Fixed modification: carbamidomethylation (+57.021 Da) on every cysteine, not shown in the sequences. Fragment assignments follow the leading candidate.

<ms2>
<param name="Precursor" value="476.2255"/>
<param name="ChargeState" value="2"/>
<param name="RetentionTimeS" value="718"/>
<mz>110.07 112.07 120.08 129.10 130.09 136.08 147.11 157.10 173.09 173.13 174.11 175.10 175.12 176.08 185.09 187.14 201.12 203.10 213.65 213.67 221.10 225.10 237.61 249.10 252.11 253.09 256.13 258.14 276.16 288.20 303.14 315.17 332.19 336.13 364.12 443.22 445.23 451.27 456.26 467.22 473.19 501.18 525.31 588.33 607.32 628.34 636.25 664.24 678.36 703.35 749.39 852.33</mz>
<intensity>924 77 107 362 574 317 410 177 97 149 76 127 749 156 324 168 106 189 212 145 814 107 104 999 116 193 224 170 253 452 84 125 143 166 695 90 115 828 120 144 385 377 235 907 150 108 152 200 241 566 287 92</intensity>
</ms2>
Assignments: 249.10 b2, 110.07 immonium H, 588.33 y4, 451.27 y3, 221.10 a2, 175.12 y1, 364.12 b3, 703.35 y5, 288.20 y2, 473.19 a4, 501.18 b4, 136.08 immonium Y, 664.24 b5, 253.09 internal HD, 336.13 a3, 636.25 a5, 467.22 prec-18^2, 225.10 internal HD-28
Peptide call: (-17.03)-QHDHYLR, 0.99
Modified residues: cyclisation to pyroglutamate on the N-terminus
Chemical formula: C42H58N14O12
Mass error: +0.6 ppm
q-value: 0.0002
Taxon: Homo sapiens
Measured neutral mass: 950.436 Da

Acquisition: The sample was prepared from Homo sapiens. The sample: material: nuclear extract; genotype: doxycycline-inducible 3xFlag-VCX3A; extract: anti-Flag immunoprecipitate. Protease: trypsin. Acquisition: HCD on Q Exactive HF.